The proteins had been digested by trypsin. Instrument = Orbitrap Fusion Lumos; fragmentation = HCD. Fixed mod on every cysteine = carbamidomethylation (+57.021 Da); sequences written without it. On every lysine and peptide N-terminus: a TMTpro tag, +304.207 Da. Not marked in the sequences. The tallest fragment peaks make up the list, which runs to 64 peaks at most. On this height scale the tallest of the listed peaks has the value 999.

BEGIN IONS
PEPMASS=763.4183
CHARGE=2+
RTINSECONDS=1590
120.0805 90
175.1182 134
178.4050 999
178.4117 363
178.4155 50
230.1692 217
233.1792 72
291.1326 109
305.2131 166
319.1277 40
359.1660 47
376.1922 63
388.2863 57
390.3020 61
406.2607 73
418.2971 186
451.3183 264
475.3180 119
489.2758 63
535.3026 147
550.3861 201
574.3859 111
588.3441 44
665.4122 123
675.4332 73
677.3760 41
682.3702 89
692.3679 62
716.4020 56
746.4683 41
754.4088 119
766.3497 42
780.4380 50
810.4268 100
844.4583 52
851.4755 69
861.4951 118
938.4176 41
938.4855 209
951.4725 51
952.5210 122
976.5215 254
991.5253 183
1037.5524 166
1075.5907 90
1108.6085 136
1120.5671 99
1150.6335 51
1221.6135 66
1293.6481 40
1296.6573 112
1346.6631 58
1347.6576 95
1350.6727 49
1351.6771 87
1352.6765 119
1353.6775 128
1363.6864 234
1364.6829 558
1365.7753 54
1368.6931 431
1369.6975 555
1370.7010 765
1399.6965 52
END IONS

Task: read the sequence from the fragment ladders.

Precursor m/z 763.4183 at 2+ works out to 1524.822 Da neutral mass.

Starting from water plus a proton (19.018), the y series reads from the C-terminus:
y1 175.1182: +156.1004 = R
y3 376.1922: +201.0740 = a gap (could be N + S, in either order)
y4 489.2758: +113.0836 = L/I
y5 588.3441: +99.0683 = V
y6 716.4020: +128.0579 = Q
y7 844.4583: +128.0563 = Q
y8 991.5253: +147.0670 = F
y9 1120.5671: +129.0418 = E
MH+ exceeds the last y ion by 405.26, corresponding to T with the terminal +304.21

Here is the b series, read from the N-terminus and starting from a proton (1.007):
b1 406.2607: +405.2534 = T with the terminal +304.21
b2 535.3026: +129.0419 = E
b3 682.3702: +147.0676 = F
b4 810.4268: +128.0566 = Q
b5 938.4855: +128.0587 = Q
b6 1037.5524: +99.0669 = V
b7 1150.6335: +113.0811 = L/I
(MH+ - H2O) less the final b ion: 357.19 = a gap of unknown composition

Together the steps give TEFQQVL<gap 201.0740>R, with each open stretch written as its mass. Mass does not tell L from I, so L stands for either.

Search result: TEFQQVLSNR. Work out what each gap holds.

Gap 201.0740 -> SN (201.075)
The peptide's calculated mass is 1524.822 Da.

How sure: 0.99
Assigned peaks: 175.1182 y1, 376.1922 y3, 489.2758 y4, 588.3441 y5, 716.4020 y6, 844.4583 y7, 991.5253 y8, 1120.5671 y9, 406.2607 b1, 535.3026 b2, 682.3702 b3, 810.4268 b4, 938.4855 b5, 1037.5524 b6, 1150.6335 b7, 359.1660 y3-NH3, 754.4088 prec-H2O++, 120.0805 imm. F, 305.2131 tag ion